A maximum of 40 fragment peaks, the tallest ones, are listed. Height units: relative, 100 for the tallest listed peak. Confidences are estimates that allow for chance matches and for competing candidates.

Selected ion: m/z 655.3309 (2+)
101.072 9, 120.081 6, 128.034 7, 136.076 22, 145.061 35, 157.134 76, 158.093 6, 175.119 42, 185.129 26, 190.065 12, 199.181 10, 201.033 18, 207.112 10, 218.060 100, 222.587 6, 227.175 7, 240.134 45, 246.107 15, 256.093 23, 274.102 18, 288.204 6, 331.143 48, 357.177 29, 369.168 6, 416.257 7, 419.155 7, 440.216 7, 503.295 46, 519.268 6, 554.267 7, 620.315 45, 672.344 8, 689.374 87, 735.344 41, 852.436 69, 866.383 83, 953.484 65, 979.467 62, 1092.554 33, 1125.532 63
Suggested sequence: ALD(+57.02)TYWSQLR
Match probability: 90%
Elemental formula: C59H88N16O18
Monoisotopic mass: 1308.6463 Da
Precursor error: +0.8 ppm
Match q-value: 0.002
Protein: Pyruvate carboxylase (SMACR_05967, A0A8S8ZUM7)
Precursor neutral mass: 1308.647 Da
Order not fixed by the main ion series: A1-L2, S7-Q8
Fragment matches:
- 101.072: immonium Q
- 136.076: immonium Y
- 157.134: a(2)
- 158.093: y(1)-NH3
- 175.119: y(1)
- 185.129: b(2)
- 246.107: internal D(+57.02)T-CO
- 256.093: internal D(+57.02)T-H2O
- 274.102: internal D(+57.02)T
- 288.204: y(2)
- 357.177: b(3)
- 440.216: b(4)-H2O
- 503.295: y(4)
- 554.267: y(8)-H2O(2+)
- 672.344: y(5)-NH3
- 689.374: y(5)
- 852.436: y(6)
- 953.484: y(7)
- 1125.532: y(8)

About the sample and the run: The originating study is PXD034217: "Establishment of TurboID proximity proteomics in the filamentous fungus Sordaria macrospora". Species of origin: Sordaria macrospora. Conditions of this sample: material: mycelium; medium: Sordaria Westergaard's medium with 50 nM biotin and 40 mg/L arginine; time: 4 days growth; treatment: biotin boost 10 µM, 30 min; extract: biotin affinity purification (Strep-Tactin). Proteins were proteolysed with trypsin. Note that the instrument was Q Exactive HF. Fragment m/z values are singly charged equivalents where a charge could be assigned, and as recorded otherwise.